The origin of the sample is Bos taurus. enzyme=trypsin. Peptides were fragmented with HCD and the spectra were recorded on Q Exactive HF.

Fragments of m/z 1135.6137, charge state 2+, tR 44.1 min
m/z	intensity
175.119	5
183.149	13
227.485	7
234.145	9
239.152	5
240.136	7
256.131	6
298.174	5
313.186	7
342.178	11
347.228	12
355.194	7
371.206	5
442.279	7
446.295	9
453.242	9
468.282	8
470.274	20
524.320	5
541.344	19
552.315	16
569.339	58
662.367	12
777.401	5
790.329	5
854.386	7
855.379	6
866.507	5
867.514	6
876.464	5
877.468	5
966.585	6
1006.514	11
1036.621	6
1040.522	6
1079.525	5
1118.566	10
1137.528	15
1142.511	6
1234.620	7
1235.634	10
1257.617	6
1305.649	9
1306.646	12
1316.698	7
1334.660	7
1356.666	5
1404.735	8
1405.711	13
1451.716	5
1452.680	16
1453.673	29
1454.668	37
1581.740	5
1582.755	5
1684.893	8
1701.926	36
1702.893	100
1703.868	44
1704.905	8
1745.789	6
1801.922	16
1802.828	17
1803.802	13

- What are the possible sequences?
  * KQNVVPTVVAVGSDVDTDVLSK: confident

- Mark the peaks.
  569.339 is b5, 470.274 is b4, 541.344 is a5, 552.315 is b5-NH3, 347.228 is y3, 662.367 is y6, 1306.646 is y13 isotope, 342.178 is internal QNV, 234.145 is y2, 1305.649 is y13, 446.295 is y4, 453.242 is b4-NH3, 1404.735 is y14, 1684.893 is y17-NH3, 468.282 is internal PTVVA, 313.186 is internal NVV, 240.136 is b2-NH3, 442.279 is a4, 1234.620 is y12, 1036.621 is b10, 866.507 is b8, 877.468 is y8 isotope, 876.464 is y8, 371.206 is b3, 777.401 is y7, 298.174 is internal VPT, 239.152 is b2-H2O

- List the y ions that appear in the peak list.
  y2, y3, y4, y6, y7, y8, y12, y13 and y14.

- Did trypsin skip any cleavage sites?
  1, after K1.

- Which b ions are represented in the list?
  b3, b4, b5, b8 and b10.

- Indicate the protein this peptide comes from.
  Collagen alpha-2(VI) chain (COL6A2, A0AAA9TXG2), residues 974 to 995.